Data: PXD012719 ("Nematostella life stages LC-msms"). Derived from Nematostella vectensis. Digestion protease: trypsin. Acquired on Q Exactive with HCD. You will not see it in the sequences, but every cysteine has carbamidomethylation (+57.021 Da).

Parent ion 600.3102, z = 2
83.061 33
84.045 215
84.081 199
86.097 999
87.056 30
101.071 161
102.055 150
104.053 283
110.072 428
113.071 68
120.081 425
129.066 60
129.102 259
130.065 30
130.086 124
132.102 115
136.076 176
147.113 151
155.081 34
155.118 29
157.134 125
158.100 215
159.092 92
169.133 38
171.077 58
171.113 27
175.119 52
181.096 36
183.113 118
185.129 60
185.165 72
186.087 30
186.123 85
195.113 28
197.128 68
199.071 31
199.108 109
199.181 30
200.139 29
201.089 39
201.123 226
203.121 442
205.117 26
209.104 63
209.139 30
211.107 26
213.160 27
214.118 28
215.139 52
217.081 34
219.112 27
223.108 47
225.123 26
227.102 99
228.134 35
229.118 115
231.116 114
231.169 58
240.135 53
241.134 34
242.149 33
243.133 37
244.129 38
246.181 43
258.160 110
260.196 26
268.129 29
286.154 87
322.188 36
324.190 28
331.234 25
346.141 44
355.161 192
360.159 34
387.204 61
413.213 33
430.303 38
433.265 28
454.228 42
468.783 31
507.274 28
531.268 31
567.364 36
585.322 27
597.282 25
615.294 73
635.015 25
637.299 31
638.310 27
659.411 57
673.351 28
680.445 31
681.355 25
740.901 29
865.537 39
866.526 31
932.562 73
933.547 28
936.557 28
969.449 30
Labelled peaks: 132.102 y1, 231.169 y2, 585.322 y5, 286.154 b2, 387.204 b3, 615.294 b5, 969.449 b8, 213.160 y2-H2O, 597.282 b5-H2O, 258.160 a2, 355.161 int. PEQ, 454.228 int. PEQV, 84.045 imm E-H2O, 86.097 imm L/I, 101.071 imm Q, 102.055 imm E, 104.053 imm M, 159.092 imm W
Best candidate: WVTPMPEQVL
Chance of being right: 0.95
Theoretical neutral mass: 1198.6056 Da
Precursor mass error: +0.2 ppm
Intensity explained: 32%
Bond coverage: 5 of 9
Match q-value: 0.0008
Source protein: NADH dehydrogenase [ubiquinone] 1 alpha subcomplex subunit 13 (NEMVEDRAFT_v1g108313, A7S864)
Observed mass: 1198.606 Da